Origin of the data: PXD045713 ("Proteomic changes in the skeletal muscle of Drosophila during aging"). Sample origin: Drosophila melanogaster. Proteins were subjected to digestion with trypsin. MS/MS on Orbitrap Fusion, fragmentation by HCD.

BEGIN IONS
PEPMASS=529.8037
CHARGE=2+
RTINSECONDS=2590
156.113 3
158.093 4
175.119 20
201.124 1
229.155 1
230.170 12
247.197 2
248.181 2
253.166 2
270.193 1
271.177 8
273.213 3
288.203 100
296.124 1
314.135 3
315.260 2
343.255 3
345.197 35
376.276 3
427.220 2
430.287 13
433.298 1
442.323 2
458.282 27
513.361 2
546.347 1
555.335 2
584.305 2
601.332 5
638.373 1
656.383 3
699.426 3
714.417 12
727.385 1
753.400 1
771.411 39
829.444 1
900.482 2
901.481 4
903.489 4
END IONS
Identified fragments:
| m/z | ion |
|---|---|
| 175.12 | y1 +R |
| 288.20 | y2 +L |
| 601.33 | y5 +PTD |
| 714.42 | y6 +I |
| 345.20 | b1 +[TMT6plex]-D |
| 458.28 | b2 +I |
| 555.34 | b3 +P |
| 656.38 | b4 +T |
| 771.41 | b5 +D |
| 158.09 | y1-NH3 |
| 270.19 | y2-H2O |
| 271.18 | y2-NH3 |
| 584.31 | y5-NH3 |
| 638.37 | b4-H2O |
| 753.40 | b5-H2O |
| 430.29 | a2 |
| 296.12 | PTD-H2O internal |
| 314.14 | PTD internal |
| 427.22 | IPTD internal |
| 230.17 | tag ion |
Suggested sequence: [TMT6plex]-DIPTDLR
How sure: 0.99
Modified residues: a TMT 6/10/11-plex tag on the N-terminus | Calculated mass: 1057.5971 Da | Error: -4.0 ppm | Bond coverage: 6 of 6 | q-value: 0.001 | Protein: Aldehyde oxidase 1 (AOX1, Q9VF53) | Precursor neutral mass: 1057.593 Da | Order not fixed by the main ion series: none